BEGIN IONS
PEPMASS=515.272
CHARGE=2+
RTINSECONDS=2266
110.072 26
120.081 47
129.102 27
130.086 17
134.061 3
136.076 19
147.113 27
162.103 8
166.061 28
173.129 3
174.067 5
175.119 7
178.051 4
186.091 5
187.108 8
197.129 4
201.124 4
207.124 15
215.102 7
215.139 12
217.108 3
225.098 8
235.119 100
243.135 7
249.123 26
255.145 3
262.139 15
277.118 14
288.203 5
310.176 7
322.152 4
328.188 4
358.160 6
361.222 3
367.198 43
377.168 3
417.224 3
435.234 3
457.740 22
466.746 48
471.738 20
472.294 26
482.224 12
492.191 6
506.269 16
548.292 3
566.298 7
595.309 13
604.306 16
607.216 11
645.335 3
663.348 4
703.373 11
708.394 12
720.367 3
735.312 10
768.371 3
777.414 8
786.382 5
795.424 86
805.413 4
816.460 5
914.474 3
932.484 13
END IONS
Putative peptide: PHSIIN(deam)GYK (99%)
Mods: deamidation on N6
Formula: C47H72N12O14
Theoretical neutral mass: 1028.5291 Da
Backbone bonds with an ion: 8 of 8
Order not shown by the fragments: none
Matched peaks: imm. H 110.072, y1-H2O 129.102, y1-NH3 130.086, imm. Y 136.076, y1 147.113, SI-CO internal 173.129, SI internal 201.124, a2 207.124, b2-H2O 217.108, HS internal 225.098, b2 235.119, y2 310.176, b3 322.152, y3 367.198, b4-H2O 417.224, b4 435.234, y8-H2O++ 457.740, y8++ 466.746, y4 482.224, precursor-H2O++ 506.269, y5 595.309, b6-H2O 645.335, b6 663.348, y6 708.394, b7 720.367, y7-H2O 777.414, y7 795.424, y8-H2O 914.474, y8 932.484

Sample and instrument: Organism(s): Homo sapiens. How were the ions fragmented? By HCD.